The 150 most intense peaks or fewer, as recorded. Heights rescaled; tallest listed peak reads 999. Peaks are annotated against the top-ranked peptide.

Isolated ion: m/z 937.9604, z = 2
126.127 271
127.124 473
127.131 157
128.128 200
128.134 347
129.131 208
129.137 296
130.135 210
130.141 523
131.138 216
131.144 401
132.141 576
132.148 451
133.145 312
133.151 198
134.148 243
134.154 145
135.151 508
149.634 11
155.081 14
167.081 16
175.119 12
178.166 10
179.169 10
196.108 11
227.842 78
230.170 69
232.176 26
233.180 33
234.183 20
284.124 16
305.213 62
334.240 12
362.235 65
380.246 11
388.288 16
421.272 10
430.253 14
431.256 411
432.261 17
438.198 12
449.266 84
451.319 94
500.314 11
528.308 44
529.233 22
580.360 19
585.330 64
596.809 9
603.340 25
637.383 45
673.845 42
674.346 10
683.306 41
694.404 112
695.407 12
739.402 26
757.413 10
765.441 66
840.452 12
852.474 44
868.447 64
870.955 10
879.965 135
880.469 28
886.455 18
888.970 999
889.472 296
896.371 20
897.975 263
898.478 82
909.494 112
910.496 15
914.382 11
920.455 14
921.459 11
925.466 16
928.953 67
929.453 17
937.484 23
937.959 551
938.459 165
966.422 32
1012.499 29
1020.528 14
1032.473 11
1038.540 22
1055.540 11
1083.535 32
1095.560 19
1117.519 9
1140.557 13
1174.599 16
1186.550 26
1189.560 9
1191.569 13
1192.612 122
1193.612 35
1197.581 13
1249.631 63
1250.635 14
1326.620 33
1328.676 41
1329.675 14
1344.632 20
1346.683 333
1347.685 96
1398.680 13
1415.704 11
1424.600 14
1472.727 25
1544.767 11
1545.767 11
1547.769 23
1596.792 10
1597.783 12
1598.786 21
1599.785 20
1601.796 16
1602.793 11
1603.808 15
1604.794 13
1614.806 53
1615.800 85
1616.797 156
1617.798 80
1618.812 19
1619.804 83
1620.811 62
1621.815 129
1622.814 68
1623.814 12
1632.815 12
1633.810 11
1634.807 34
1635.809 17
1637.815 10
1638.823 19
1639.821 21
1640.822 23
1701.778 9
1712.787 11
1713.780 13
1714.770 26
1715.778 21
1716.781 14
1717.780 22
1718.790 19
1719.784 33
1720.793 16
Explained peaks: 451.319: y(1) +K[TMTpro], 580.360: y(2) +E, 637.383: y(3) +G, 694.404: y(4) +G, 765.441: y(5) +A, 852.474: y(6) +S, 909.494: y(7) +G, 1038.540: y(8) +E, 1095.560: y(9) +G, 1192.612: y(10) +P, 596.809: y(10)++, 1249.631: y(11) +G, 1346.683: y(12) +P, 673.845: y(12)++, 362.235: b(1) +[TMTpro]-G, 529.233: b(2) +S[Phospho], 683.306: b(4) +PG, 966.422: b(7) +PGE, 1424.600: b(13), 1020.528: y(8)-H2O, 1174.599: y(10)-H2O, 1328.676: y(12)-H2O, 1415.704: y(13)-H3PO4, 431.256: b(2)-H3PO4, 528.308: b(3)-H3PO4, 585.330: b(4)-H3PO4, 739.402: b(6)-H3PO4, 868.447: b(7)-H3PO4, 925.466: b(8)-H3PO4, 1012.499: b(9)-H3PO4, 1083.535: b(10)-H3PO4, 1140.557: b(11)-H3PO4, 1197.581: b(12)-H3PO4, 1326.620: b(13)-H3PO4, 334.240: a(1), 888.970: p-H3PO4++, 928.953: p-H2O++, 937.959: p++, 155.081: int(PG), 284.124: int(PGE), 438.198: int(PGPGE), 305.213: intact tag, 126.127: tag reporter, 127.124: tag reporter, 127.131: tag reporter, 128.128: tag reporter, 128.134: tag reporter, 129.131: tag reporter, 129.137: tag reporter, 130.135: tag reporter, 130.141: tag reporter, 131.138: tag reporter, 131.144: tag reporter, 132.141: tag reporter, 132.148: tag reporter, 133.145: tag reporter, 133.151: tag reporter, 134.148: tag reporter, 134.154: tag reporter, 135.151: tag reporter, 432.261: b(2)-H3PO4 iso1, 674.346: y(12)++ iso1, 695.407: y(4) iso1, 889.472: p-H3PO4++ iso1, 910.496: y(7) iso1, 929.453: p-H2O++ iso1, 938.459: p++ iso1, 1193.612: y(10) iso1, 1250.635: y(11) iso1, 1329.675: y(12)-H2O iso1, 1347.685: y(12) iso1
Top hit: [TMTpro]-GS[Phospho]PGPGEGSAGGEK[TMTpro], probability 99%
Calculated monoisotopic mass: 1873.9068 Da
Matched intensity: 81%
Bonds covered: 13 of 13
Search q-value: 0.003
Precursor neutral mass: 1873.906 Da
Order taken from the database: none

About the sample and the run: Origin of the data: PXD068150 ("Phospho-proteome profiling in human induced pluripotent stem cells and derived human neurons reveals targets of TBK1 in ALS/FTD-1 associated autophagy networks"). The analysed material came from Homo sapiens. The sample: method: TMTpro 18-plex, Orbitrap HCD MS2. The proteins underwent trypsin digestion. MS/MS fragmentation: HCD.